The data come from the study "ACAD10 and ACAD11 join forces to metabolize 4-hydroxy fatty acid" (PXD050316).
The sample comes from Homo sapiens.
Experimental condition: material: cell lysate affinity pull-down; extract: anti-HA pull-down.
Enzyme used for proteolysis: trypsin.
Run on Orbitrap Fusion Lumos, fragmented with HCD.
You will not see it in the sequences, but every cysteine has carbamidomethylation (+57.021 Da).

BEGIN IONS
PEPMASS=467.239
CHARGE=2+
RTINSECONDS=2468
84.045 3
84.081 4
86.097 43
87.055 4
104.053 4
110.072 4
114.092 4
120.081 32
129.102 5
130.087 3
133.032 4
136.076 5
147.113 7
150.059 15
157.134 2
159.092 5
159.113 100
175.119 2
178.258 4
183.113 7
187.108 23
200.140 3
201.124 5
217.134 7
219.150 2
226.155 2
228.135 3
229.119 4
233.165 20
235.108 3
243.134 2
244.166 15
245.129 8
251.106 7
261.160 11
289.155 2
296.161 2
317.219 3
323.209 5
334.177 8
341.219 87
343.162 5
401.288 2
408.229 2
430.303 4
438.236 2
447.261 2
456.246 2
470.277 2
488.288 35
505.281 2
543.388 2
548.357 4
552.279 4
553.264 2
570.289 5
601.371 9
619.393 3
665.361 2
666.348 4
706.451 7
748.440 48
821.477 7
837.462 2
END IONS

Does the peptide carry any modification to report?
None.

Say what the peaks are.
150.059 [y1 +M]; 251.106 [y2 +T]; 228.135 [b2 +QV]; 341.219 [b3 +L]; 456.246 [b4 +D]; 570.289 [b5 +N]; 323.209 [b3-H2O]; 438.236 [b4-H2O]; 552.279 [b5-H2O]; 553.264 [b5-NH3]; 665.361 [b6-H2O]; 666.348 [b6-NH3]; 200.140 [a2]; 343.162 [int LDN]; 84.045 [imm Q-NH3]; 86.097 [imm L/I]; 87.055 [imm N]; 104.053 [imm M]

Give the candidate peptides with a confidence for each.
* QVLDNLTM [confident]

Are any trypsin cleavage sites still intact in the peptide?
No missed cleavages.

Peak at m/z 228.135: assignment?
m/z 228.135 is b2: the first 2 residues (QV), charge 1+.

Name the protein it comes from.
Keratin, type I cytoskeletal 9 (KRT9, P35527), residues 262 to 269.

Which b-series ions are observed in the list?
b2, b3, b4 and b5.